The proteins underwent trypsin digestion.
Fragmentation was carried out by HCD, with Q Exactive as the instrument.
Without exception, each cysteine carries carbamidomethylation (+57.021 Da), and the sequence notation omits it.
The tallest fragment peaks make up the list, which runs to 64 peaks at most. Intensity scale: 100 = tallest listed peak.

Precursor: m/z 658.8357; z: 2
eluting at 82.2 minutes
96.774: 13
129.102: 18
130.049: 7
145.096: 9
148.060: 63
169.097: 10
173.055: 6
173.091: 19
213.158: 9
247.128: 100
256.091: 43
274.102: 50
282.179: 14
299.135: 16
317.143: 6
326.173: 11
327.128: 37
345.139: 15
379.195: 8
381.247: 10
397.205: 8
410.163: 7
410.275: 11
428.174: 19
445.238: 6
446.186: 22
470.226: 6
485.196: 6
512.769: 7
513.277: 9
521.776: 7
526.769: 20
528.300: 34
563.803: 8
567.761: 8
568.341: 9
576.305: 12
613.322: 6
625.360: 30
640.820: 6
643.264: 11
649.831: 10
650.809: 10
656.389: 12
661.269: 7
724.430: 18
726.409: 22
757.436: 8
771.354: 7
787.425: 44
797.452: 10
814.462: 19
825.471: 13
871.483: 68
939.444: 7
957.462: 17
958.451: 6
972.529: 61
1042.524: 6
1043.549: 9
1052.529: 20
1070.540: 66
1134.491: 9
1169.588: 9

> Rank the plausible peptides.
GDTATGGTKPAIVE
Probability correct: 99%

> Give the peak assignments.
y2 247.128
y9 871.483
b12 1070.540
y1 148.060
y10 972.529
b3 274.102
b3-H2O 256.091
b4-H2O 327.128
y5 528.300
b5 446.186
b12-H2O 2+ 526.769
b12-H2O 1052.529
y8 814.462
internal TA 173.091
b5-H2O 428.174
b11 957.462
b4 345.139
internal PAI 282.179
y6 656.389
b13-H2O 2+ 576.305
internal KPAI 410.275
b8-H2O 643.264
internal PA 169.097
internal PAIV 381.247
prec-H2O 2+ 649.831
internal TA-CO 145.096
y11-H2O 2+ 513.277
internal IV 213.158
y12-H2O 2+ 563.803
y7 757.436
b9-H2O 771.354
y1-H2O 130.049
b8 661.269
b11-H2O 939.444
b11-H2O 2+ 470.226
b2 173.055
a4 317.143
b6-H2O 485.196